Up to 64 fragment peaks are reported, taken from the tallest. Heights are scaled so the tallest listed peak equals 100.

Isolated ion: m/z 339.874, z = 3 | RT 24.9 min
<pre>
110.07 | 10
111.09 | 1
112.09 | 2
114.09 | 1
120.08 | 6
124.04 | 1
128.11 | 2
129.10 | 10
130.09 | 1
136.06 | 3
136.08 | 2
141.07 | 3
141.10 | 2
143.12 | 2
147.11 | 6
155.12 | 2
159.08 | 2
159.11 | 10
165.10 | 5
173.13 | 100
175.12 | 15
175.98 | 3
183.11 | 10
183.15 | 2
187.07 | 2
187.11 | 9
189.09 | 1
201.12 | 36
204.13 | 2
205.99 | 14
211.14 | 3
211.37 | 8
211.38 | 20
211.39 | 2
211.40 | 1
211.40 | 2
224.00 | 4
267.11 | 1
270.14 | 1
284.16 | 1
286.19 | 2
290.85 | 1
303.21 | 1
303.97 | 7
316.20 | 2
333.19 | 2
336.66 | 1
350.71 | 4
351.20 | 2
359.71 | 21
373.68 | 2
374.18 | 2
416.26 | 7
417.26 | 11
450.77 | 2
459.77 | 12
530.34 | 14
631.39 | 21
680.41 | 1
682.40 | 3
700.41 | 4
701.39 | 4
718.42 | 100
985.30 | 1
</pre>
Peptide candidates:
* VSISTLNKR, confident
Mods: none
Molecular formula: C43H80N14O14
Theoretical neutral mass: 1016.5978 Da
Cleavages seen: 8 of 8
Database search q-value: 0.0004
Protein match: Neuronal growth regulator 1 (Negr1, Q80Z24)
Protein's organism: Mus musculus
Neutral mass: 1016.600 Da
Ions assigned: 112.09 -> imm(R-NH3), 159.11 -> a2, 173.13 -> SI-CO internal, 175.12 -> y1, 183.11 -> SI-H2O internal, 187.11 -> b2, 189.09 -> ST internal, 201.12 -> SI internal, 286.19 -> y2-NH3, 303.21 -> y2, 316.20 -> y5^2, 350.71 -> y6-H2O^2, 351.20 -> y6-NH3^2, 359.71 -> y6^2, 416.26 -> y7^2, 417.26 -> y3, 450.77 -> y8-H2O^2, 459.77 -> y8^2, 530.34 -> y4, 631.39 -> y5, 700.41 -> y6-H2O, 701.39 -> y6-NH3, 718.42 -> y6

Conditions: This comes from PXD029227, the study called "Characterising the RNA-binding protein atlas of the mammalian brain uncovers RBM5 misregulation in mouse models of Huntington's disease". In terms of species, the sample is from Mus musculus. Recorded for this sample: material: brain hemisphere dissociated cells; genotype: wild type (R6/2 littermate); treatment: not cross-linked; extract: oligo(dT) pull-down of RNA-bound peptides; method: Q Exactive HF, C18 nanoLC, DDA. The enzyme used for digestion was trypsin. Acquired with HCD fragmentation.